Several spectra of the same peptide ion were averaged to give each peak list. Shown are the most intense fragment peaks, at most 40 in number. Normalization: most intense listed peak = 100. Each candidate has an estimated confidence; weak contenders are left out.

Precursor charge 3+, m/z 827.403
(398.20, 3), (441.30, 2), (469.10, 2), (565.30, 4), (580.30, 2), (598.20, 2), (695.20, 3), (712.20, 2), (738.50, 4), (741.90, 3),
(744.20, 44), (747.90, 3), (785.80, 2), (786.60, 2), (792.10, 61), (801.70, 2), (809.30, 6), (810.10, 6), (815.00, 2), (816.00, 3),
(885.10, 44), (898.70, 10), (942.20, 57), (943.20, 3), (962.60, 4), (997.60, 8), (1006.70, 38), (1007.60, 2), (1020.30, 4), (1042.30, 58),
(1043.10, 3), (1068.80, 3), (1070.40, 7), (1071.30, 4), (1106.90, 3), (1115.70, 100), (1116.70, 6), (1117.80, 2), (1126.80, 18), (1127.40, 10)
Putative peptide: SYFAENPDELLSLTHDTVSSVR
How sure: very likely
Formula: C108H166N28O39 | Monoisotopic mass: 2479.1867 Da | Bond coverage: 6 of 21 | Protein match: ATP-dependent RNA helicase dbp9 (dbp9, O60080) | Position in protein: 513-534 | Taxon: Schizosaccharomyces pombe | Stretches of unproven order: S1-Y2, D8-R22
What each peak is:
- b3+, 398.20
- b4+, 469.10
- b5-H2O+, 580.30
- b5+, 598.20
- b6+, 712.20
- y20+++, 744.20
- b7+, 809.30
- y16++, 885.10
- y17++, 942.20
- y18++, 1006.70
- y19++, 1042.30
- y20++, 1115.70

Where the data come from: In terms of species, the sample is from Schizosaccharomyces pombe. Fragmentation type: CID. MS2 resolution: low (0.5 m/z tolerance).